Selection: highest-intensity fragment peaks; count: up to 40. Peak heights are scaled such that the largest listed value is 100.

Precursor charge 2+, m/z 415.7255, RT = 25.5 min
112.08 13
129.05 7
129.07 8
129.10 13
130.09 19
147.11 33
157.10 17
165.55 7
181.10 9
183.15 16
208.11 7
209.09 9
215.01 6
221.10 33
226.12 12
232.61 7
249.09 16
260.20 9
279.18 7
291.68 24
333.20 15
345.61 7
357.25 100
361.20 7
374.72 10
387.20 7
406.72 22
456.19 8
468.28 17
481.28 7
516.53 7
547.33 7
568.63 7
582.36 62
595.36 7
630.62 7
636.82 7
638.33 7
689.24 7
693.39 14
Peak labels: y1 at 147.11; y2 at 260.20; y3 at 357.25; y5 at 582.36; y5++ at 291.68; b2 at 249.09; y1-H2O at 129.10; y1-NH3 at 130.09; y4-NH3 at 468.28; y6-H2O++ at 333.20; b4-H2O at 456.19; a2 at 221.10; prec-H2O++ at 406.72; internal PQ at 226.12
Proposed peptide: M(+15.99)TPQPLK
Estimated confidence: secure
Calculated monoisotopic mass: 829.4368 Da; Precursor mass error: -0.4 ppm; Explained intensity: 64%; Bonds covered: 4 of 6; Protein match: S1 motif domain-containing protein (CHLRE_12g490000v5, A0A2K3D261); Taxon: Chlamydomonas reinhardtii; Observed mass: 829.436 Da; Stretches of unproven order: M1-T2, P3-Q4

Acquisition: The sample derives from Chlamydomonas reinhardtii. Experimental condition: material: soluble secretome of mating gametes; extract: SDS-PAGE gel slice, tryptic digest. Proteins were subjected to digestion with trypsin. The instrument used was Orbitrap Fusion.